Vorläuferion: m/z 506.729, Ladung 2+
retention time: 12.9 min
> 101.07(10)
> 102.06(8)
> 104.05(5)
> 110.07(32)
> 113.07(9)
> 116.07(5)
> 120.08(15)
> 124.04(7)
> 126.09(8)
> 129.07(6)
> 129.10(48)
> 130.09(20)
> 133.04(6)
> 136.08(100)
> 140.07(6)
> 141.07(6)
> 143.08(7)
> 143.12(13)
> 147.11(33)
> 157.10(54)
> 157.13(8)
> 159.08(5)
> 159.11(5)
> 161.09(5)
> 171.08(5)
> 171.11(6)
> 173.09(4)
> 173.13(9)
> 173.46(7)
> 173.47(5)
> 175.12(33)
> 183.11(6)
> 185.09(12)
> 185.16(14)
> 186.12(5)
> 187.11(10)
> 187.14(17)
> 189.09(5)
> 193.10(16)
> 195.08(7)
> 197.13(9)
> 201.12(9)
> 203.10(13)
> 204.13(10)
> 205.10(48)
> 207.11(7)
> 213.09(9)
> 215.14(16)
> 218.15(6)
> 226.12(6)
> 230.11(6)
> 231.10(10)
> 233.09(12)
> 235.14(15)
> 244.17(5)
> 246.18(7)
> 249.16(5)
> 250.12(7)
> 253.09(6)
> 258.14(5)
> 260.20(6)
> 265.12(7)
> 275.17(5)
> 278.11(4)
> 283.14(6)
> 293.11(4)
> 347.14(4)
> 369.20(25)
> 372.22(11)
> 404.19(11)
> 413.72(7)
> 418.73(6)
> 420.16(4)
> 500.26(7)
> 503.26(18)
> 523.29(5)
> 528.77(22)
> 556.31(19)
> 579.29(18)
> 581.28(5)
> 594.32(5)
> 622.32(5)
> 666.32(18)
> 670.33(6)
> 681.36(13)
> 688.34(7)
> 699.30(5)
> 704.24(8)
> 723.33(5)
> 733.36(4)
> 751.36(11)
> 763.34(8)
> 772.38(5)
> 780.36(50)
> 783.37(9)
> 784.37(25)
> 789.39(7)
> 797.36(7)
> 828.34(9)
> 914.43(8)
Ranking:
  TMNYVNDR [99%]
Formula: C41H65N13O15S | Monoisotopic mass: 1011.4444 Da | Matched intensity: 26% | Bond coverage: 5 of 7 | Observed mass: 1011.443 Da
Fragment annotation: 104.05 = M immonium | 136.08 = Y immonium | 175.12 = y1 | 205.10 = a2 | 233.09 = b2 | 347.14 = b3 | 404.19 = y3 | 503.26 = y4 | 666.32 = y5 | 763.34 = y6-NH3 | 780.36 = y6

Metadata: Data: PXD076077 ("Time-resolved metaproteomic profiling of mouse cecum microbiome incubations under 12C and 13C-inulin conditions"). Digested with trypsin. These are HCD spectra acquired on Orbitrap Fusion.